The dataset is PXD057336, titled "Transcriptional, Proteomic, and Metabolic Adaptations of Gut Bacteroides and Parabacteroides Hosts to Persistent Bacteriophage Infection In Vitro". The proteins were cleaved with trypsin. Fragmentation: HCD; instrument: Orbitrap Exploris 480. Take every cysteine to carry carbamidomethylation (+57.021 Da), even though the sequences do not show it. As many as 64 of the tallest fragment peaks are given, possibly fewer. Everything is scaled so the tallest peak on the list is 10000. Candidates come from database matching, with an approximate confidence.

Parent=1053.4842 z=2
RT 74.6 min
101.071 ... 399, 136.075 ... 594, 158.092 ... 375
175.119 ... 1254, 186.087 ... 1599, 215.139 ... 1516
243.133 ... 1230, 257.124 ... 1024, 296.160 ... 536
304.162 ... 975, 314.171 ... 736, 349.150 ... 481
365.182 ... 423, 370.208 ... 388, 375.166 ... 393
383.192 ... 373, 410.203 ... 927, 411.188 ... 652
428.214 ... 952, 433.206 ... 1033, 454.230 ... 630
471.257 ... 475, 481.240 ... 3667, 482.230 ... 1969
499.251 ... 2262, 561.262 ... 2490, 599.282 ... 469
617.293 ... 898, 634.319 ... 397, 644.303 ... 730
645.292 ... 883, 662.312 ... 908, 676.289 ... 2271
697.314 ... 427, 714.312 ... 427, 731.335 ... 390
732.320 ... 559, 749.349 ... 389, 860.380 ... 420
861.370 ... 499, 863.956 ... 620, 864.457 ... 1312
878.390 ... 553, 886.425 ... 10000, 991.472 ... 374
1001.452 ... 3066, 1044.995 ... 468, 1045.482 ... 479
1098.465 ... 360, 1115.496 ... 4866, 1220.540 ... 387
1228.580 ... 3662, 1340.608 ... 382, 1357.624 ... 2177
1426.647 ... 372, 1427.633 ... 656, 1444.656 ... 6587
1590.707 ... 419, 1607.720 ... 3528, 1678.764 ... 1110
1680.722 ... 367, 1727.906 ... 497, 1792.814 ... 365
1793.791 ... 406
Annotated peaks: y1 +R 175.119; y2 +E 304.162; y3 +E 433.206; y4 +Q 561.262; y5 +D 676.289; y7 +PL 886.425; y8 +D 1001.452; y9 +N 1115.496; y10 +L 1228.580; y11 +E 1357.624; y12 +S 1444.656; y13 +Y 1607.720; y14 +A 1678.764; b2 +EL 243.133; b3 +A 314.171; b4 +N 428.214; b5 +A 499.251; b6 +Y 662.312; b7 +S 749.349; b8 +E 878.390; b9 +L 991.472; b11 +ND 1220.540; y1-NH3 158.092; y9-NH3 1098.465; y12-H2O 1426.647; y12-NH3 1427.633; y12-NH3++ 714.312; b3-H2O 296.160; b4-H2O 410.203; b4-NH3 411.188; b5-H2O 481.240; b6-H2O 644.303; b6-NH3 645.292; b7-H2O 731.335; b7-NH3 732.320; b8-H2O 860.380; a2 215.139; a5 471.257; a6 634.319; int AN 186.087; int ANA 257.124; int NAY 349.150; int LANA 370.208; int PLDQ 454.230; immonium Q 101.071; immonium Y 136.075
Proposed sequence: ELANAYSELNDPLDQEER [0.50]; ELANAYSELNDPIDQEER [0.50]
Measured neutral mass: 2104.954 Da